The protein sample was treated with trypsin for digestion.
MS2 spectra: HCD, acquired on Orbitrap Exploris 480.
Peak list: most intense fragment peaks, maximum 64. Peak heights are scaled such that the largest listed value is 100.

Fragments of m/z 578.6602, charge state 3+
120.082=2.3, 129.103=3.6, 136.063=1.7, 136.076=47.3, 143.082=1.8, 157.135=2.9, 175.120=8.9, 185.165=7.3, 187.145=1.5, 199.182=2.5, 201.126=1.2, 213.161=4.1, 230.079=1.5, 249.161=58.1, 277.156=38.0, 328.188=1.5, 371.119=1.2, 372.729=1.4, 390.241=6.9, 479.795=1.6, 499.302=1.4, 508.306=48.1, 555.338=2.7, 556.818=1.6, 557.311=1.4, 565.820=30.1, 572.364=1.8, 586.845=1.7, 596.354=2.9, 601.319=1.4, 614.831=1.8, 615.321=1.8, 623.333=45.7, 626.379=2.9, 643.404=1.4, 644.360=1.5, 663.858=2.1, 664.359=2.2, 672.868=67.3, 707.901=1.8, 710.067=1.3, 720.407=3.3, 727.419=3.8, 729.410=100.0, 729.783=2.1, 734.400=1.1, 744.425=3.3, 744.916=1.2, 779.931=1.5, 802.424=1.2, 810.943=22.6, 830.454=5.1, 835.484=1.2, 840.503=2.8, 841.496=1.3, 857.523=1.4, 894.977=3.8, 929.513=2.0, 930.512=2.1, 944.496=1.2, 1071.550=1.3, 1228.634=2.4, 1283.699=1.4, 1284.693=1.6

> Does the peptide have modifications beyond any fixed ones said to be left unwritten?
None.

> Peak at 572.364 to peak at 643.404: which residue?
The distance between the peaks is 71.040, which fits the residue mass of alanine (A), 71.037.

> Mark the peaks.
136.076,Y immonium
175.120,y1+
185.165,internal LV-CO
213.161,internal LV
249.161,a2+
277.156,b2+
328.188,internal LVD
372.729,y7++
390.241,b3+
479.795,y9++
499.302,y10-H2O++
508.306,y10++
555.338,y5-NH3+
556.818,y11-H2O++
557.311,y11-NH3++
565.820,y11++
572.364,y5+
623.333,y12++
626.379,y6-NH3+
643.404,y6+
663.858,y13-H2O++
664.359,y13-NH3++
672.868,y13++
720.407,y14-H2O++
727.419,y7-NH3+
729.410,y14++
802.424,y15-NH3++
810.943,y15++
840.503,y8-NH3+
1228.634,y12-NH3+

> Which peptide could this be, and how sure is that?
LYLVDDGTLTAGALRR (very high, 99%)

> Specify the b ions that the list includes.
b2 and b3.

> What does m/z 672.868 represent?
The annotation at m/z 672.868 is y13++, which stands for the last 13 residues (VDDGTLTAGALRR), charge 2+.

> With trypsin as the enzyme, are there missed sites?
Yes, 1; the enzyme did not cut after R15.